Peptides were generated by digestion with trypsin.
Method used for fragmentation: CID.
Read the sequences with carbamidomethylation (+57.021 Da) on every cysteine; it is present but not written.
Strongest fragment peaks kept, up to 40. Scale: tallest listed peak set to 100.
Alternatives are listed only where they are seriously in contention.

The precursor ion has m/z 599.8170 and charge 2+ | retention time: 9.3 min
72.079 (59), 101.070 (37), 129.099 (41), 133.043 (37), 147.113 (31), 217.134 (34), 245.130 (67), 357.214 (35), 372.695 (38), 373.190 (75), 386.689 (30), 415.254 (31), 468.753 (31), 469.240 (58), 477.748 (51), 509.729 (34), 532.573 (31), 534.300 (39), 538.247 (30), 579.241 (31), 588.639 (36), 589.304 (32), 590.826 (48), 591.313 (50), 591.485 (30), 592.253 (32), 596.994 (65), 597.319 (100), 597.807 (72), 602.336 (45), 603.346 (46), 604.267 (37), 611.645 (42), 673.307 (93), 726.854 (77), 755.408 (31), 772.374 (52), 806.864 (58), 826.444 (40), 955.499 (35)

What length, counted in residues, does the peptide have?
11 residues.

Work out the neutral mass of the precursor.
1197.619 Da, the result of (m/z minus 1.00728) times 2.

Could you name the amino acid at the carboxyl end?
The residue is lysine (K).

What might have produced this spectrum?
  MIQAGLEAHTK 0.99

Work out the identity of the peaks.
- 101.070: Q immonium
- 147.113: y1+
- 217.134: a2+
- 245.130: b2+
- 373.190: b3+
- 468.753: y9-H2O++
- 469.240: y9-NH3++
- 477.748: y9++
- 534.300: y10++
- 591.313: precursor-NH3++
- 755.408: y7+
- 826.444: y8+